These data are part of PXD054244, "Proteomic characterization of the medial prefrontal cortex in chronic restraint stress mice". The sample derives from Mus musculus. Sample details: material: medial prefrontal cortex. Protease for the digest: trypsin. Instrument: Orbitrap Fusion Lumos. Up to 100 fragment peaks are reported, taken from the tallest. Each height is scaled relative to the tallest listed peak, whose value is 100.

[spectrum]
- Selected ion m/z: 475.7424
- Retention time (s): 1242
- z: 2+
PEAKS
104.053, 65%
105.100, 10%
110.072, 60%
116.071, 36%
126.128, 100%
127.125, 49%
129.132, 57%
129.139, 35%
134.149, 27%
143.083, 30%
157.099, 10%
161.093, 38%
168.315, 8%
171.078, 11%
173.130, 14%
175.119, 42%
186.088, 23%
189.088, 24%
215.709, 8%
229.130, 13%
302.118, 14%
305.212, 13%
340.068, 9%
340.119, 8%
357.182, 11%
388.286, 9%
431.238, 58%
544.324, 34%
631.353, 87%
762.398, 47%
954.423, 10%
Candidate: STMSIGQAR [99%]
Mods: none | Formula: C37H67N13O14S | Monoisotopic mass: 949.4651 Da | Termini: one end was not made by the enzyme | Order taken from the database: S1-T2, G6-A8
Annotated peaks: 175.119 y1 +R | 431.238 y4 +GQA | 544.324 y5 +I | 631.353 y6 +S | 762.398 y7 +M | 189.088 b2 +ST | 229.130 y2-NH3 | 171.078 b2-H2O | 302.118 b3-H2O | 161.093 a2 | 186.088 internal-GQ | 104.053 imm(M)